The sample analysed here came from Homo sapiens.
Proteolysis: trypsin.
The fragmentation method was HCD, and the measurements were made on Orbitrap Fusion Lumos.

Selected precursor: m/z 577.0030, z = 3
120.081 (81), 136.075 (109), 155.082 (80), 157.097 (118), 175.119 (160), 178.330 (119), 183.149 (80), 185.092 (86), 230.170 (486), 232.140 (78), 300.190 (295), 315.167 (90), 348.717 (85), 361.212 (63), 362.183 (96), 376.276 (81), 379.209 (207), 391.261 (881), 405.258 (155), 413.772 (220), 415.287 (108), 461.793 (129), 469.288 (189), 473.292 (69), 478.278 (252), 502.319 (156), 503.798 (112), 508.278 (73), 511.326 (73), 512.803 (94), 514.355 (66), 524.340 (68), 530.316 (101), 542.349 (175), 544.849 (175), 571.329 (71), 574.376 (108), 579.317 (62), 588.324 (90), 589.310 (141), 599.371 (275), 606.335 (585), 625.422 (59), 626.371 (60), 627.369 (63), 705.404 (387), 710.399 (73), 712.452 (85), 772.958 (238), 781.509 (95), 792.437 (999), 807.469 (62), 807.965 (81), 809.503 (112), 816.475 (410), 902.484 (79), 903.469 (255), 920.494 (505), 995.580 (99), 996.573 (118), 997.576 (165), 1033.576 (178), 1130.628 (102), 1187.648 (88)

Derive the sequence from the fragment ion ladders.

Precursor m/z = 577.0030, charge = 3+, neutral mass = 1727.987 Da.

y series (read from the C-terminus; start 19.018, water plus a proton):
y1 175.119: +156.101 = R
y2 232.140: +57.021 = G
y3 379.209: +147.069 = F
y4 478.278: +99.069 = V
y5 606.335: +128.057 = Q
y6 705.404: +99.069 = V
y7 792.437: +87.033 = S
y8 920.494: +128.057 = Q
y9 1033.576: +113.082 = L/I
y10 1130.628: +97.052 = P
y11 1187.648: +57.020 = G
The whole peptide (MH+) lies 541.35 above the last y ion, matching unidentified residues

The b ions, taken from the N-terminus, build up from a proton (1.007):
b2 185.092: +184.085 = a gap that fits P + S (order open)
b3 542.349: +357.257 = K(+229.16)
b4 599.371: +57.022 = G
b6 809.503: +210.132 = a gap that fits L/I + P (order open)

Combined: [184.085]K(+229.16)GPLQSVQVFGR. These steps give only the mass of each gap. Each L may be isoleucine.

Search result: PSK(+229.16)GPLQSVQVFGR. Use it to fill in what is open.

Gap 184.085 -> PS (184.085)
Total: 1727.989 Da calculated, 1727.987 Da from the precursor.

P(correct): 0.99
Assignments:
- 120.081: immonium F
- 155.082: GP internal
- 157.097: a2
- 175.119: y1
- 185.092: b2
- 230.170: cleaved tag
- 232.140: y2
- 300.190: b4^2
- 315.167: QSV internal
- 348.717: b5^2
- 362.183: y3-NH3
- 379.209: y3
- 405.258: b6^2
- 415.287: K(+229.16)G internal
- 469.288: b7^2
- 478.278: y4
- 502.319: SK(+229.16)G internal
- 503.798: b8-H2O^2
- 512.803: b8^2
- 514.355: a3
- 524.340: b3-H2O
- 542.349: b3
- 571.329: p-NH3^3
- 589.310: y5-NH3
- 599.371: b4
- 606.335: y5
- 625.422: K(+229.16)GPL internal
- 626.371: b10^2
- 705.404: y6
- 772.958: y12^2
- 781.509: a6
- 792.437: y7
- 807.469: y13-H2O^2
- 807.965: y13-NH3^2
- 809.503: b6
- 816.475: y13^2
- 902.484: y8-H2O
- 903.469: y8-NH3
- 920.494: y8
- 1033.576: y9
- 1130.628: y10
- 1187.648: y11